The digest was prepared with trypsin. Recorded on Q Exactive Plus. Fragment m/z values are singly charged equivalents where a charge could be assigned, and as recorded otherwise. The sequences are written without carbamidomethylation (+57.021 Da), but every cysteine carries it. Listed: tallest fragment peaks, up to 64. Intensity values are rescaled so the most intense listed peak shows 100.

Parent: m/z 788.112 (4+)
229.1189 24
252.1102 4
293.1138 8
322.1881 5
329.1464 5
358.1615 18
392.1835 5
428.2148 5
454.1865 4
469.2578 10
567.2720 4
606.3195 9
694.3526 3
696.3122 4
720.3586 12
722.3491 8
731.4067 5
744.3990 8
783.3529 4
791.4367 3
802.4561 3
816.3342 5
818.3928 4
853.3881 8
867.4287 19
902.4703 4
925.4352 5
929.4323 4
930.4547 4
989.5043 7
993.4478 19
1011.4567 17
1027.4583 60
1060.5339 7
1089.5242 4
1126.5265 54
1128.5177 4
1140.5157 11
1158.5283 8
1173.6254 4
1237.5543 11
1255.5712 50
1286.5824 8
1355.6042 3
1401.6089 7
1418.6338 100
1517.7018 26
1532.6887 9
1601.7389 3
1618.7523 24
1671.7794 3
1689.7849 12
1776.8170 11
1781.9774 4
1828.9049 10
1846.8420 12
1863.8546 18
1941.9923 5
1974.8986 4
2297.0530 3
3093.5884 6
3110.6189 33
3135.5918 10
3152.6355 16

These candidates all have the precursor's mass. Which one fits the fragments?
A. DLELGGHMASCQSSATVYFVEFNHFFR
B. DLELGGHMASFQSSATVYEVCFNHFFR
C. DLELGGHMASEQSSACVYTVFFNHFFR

B fits best.

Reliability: 99%
Peak labels:
m/z 229.1189: b2
m/z 252.1102: internal-NH
m/z 293.1138: internal-YE
m/z 322.1881: y2
m/z 358.1615: b3
m/z 392.1835: internal-VYE
m/z 469.2578: y3
m/z 606.3195: y4
m/z 694.3526: a7
m/z 720.3586: y5
m/z 722.3491: b7
m/z 853.3881: b8
m/z 867.4287: y6
m/z 993.4478: b10-H2O
m/z 1011.4567: b10
m/z 1027.4583: y7
m/z 1126.5265: y8
m/z 1140.5157: b11-H2O
m/z 1158.5283: b11
m/z 1237.5543: y9-H2O
m/z 1255.5712: y9
m/z 1286.5824: b12
m/z 1355.6042: b13-H2O
m/z 1401.6089: y10-NH3
m/z 1418.6338: y10
m/z 1517.7018: y11
m/z 1618.7523: y12
m/z 1671.7794: y13-H2O
m/z 1689.7849: y13
m/z 1776.8170: y14
m/z 1863.8546: y15
m/z 1974.8986: y16-NH3
m/z 2297.0530: y19